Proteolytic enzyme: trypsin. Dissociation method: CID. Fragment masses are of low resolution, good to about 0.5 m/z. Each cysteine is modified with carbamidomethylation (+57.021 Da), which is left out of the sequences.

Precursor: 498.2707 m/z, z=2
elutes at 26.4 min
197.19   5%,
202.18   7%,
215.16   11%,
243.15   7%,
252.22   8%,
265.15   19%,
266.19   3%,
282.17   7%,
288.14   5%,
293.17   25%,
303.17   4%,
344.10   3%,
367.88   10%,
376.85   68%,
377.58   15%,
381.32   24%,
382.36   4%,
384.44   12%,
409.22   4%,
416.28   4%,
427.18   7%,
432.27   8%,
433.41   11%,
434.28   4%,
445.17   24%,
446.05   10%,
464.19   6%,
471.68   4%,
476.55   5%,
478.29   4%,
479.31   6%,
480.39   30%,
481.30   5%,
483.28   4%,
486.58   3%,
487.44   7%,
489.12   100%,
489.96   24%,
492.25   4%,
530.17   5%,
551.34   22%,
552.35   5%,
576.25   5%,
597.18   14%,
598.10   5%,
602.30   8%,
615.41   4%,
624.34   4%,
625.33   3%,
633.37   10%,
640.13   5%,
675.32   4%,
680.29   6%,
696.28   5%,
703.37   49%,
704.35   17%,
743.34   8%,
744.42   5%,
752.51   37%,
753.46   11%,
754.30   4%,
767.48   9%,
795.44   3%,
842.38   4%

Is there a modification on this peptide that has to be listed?
Yes, record a heavy SILAC label on K9.

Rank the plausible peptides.
EVSEAVVEK(+6.02) (very strong, 99%)

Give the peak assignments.
265.15 (y2-NH3+), 282.17 (y2+), 288.14 (a3+), 381.32 (y3+), 382.36 (y3+ M+1), 384.44 (y7++), 427.18 (b4-H2O+), 445.17 (b4+), 480.39 (y4+), 481.30 (y4+ M+1), 489.12 (precursor-H2O++), 551.34 (y5+), 552.35 (y5+ M+1), 615.41 (b6+), 767.48 (y7+)

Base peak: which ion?
The ion observed at m/z 489.12 is precursor-H2O++. It represents the whole peptide after loss of water.

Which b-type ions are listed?
b4 and b6.

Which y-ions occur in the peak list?
y2, y3, y4, y5 and y7.